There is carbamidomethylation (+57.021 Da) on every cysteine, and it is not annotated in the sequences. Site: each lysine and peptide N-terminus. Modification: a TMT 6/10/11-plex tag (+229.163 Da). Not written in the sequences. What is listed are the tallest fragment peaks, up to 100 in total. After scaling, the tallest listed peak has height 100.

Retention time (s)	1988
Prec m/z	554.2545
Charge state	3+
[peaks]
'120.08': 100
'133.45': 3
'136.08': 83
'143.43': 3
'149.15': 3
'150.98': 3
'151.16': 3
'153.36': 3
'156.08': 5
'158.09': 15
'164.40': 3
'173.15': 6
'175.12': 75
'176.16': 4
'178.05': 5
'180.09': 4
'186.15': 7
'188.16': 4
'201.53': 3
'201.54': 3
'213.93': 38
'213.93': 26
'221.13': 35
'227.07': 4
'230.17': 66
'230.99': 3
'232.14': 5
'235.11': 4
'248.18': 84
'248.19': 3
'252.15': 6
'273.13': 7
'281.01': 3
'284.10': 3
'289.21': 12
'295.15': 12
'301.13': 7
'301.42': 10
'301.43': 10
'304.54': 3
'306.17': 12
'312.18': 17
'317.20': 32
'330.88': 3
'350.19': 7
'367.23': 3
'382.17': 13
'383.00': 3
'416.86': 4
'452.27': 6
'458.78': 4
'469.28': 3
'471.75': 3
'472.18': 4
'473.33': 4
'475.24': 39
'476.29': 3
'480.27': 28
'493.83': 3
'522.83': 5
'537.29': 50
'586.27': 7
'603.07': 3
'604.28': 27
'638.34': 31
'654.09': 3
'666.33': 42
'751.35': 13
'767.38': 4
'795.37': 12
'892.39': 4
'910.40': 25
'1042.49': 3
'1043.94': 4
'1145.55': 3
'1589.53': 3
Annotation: 175.12 (y1 +R), 312.18 (y2 +H), 475.24 (y3 +Y), 604.28 (y4 +E), 751.35 (y5 +F), 317.20 (b1 +S), 480.27 (b2 +Y), 537.29 (b3 +G), 666.33 (b4 +E), 795.37 (b5 +E), 910.40 (b6 +D), 158.09 (y1-17), 295.15 (y2-17), 586.27 (y4-18), 892.39 (b6-18), 289.21 (a1), 452.27 (a2), 638.34 (a4), 767.38 (a5), 273.13 (internal-YH-28), 301.13 (internal-YH), 120.08 (imm. F), 136.08 (imm. Y), 230.17 (cleaved tag)
Proposed sequence: SYGEEDFEYHR, confident
Modified residues: only the fixed ones
Elemental formula: C71[13C]4H102N17[15N]O25
Explained intensity: 64%
Cleavages seen: 10 of 10
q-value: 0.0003
Protein match: Anion exchange protein 2 (Slc4a2, P13808)
Location: 64-74

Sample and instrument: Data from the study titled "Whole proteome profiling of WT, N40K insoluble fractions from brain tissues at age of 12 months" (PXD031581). Sample source (organism): Mus musculus. Conditions of this sample: run type: fraction series; material: hippocampus; time: 12 months of age; extract: RIPA-insoluble fraction (8 M urea, 2% SDS); tmt mix: wild type and N40K transgenic; fraction: 15. Enzyme: trypsin. The instrument in this experiment was Q Exactive HF; ions were fragmented by HCD.